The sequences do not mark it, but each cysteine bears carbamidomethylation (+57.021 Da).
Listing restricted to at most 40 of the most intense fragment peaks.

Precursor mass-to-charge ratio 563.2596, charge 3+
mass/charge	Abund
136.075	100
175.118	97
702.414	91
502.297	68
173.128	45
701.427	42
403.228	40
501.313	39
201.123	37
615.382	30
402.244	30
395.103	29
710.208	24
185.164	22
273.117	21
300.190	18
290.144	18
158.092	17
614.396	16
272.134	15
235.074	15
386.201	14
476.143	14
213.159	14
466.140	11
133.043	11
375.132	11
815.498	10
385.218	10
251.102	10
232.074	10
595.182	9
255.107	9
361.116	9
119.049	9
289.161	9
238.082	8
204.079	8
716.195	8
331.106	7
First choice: M(+15.99)SCAEDYLSLVLN(+0.98)R
Conf.: 95%
Not ruled out: none found
Modified residues: oxidation on M1 and deamidation on N13
Calculated monoisotopic mass: 1686.7593 Da
Precursor mass error: -1.4 ppm
Share of listed intensity explained: 81%
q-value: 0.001
Measured neutral mass: 1686.757 Da
Order not shown by the fragments: M1-S2
Marked peaks:
175.118: y1
290.144: y2
403.228: y3
502.297: y4
615.382: y5
702.414: y6
815.498: y7
235.074: b2
395.103: b3
466.140: b4
595.182: b5
710.208: b6
158.092: y1-NH3
272.134: y2-H2O
273.117: y2-NH3
385.218: y3-H2O
386.201: y3-NH3
331.106: b3-CH4SO
173.128: int(LS-CO)
185.164: int(LV-CO)
201.123: int(LS)
204.079: int(CA-CO)
213.159: int(LV)
232.074: int(CA)
300.190: int(SLV)
361.116: int(CAE)
476.143: int(CAED)
133.043: imm(C(cam))
136.075: imm(Y)

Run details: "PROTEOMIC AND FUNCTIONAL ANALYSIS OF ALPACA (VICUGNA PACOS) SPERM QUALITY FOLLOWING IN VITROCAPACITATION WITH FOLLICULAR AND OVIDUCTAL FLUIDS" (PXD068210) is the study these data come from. Source species: Vicugna pacos. Sample details: material: follicular fluid; time: preovulatory (7-9 mm follicles). The proteins were cleaved with trypsin. Instrument = Q Exactive; fragmentation = HCD.